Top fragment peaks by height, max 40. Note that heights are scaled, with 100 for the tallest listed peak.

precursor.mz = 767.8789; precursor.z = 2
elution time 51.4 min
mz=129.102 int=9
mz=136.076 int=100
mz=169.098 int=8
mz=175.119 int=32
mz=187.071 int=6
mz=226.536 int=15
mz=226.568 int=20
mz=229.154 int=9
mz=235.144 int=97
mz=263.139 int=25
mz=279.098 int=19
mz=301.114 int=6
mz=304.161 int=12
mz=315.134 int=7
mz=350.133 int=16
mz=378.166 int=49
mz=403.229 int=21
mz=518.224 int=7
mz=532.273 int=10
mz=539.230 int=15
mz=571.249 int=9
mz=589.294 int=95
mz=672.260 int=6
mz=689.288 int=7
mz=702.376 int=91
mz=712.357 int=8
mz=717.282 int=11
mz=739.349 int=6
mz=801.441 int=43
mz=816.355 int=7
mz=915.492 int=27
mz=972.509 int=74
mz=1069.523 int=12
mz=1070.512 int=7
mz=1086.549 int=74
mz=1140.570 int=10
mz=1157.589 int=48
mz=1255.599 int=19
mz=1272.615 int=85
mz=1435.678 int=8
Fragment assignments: y_1 at 175.119 | y_2 at 304.161 | y_3 at 403.229 | y_4 at 532.273 | y_5 at 589.294 | y_6 at 702.376 | y_7 at 801.441 | y_8 at 915.492 | y_9 at 972.509 | y_10 at 1086.549 | y_11 at 1157.589 | y_12 at 1272.615 | y_13 at 1435.678 | b_2 at 263.139 | b_3 at 378.166 | y_10-NH3 at 1069.523 | y_11-NH3 at 1140.570 | y_12-NH3 at 1255.599 | b_7-NH3 at 717.282 | b_8-NH3 at 816.355 | a_2 at 235.144 | int. DA at 187.071 | int. YD at 279.098 | int. DAN at 301.114 | int. YDA at 350.133 | imm. Y at 136.076
Candidates, best first:
#1 VYDANGNVIGEVER (99%)
PTMs: none; Share of listed intensity explained: 88%; Backbone bonds with an ion: 13 of 13; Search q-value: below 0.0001

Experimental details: Sample from Fervidobacterium pennivorans DSM 9078. Proteins were digested with trypsin. Tandem mass spectra were obtained on Orbitrap Exploris 480.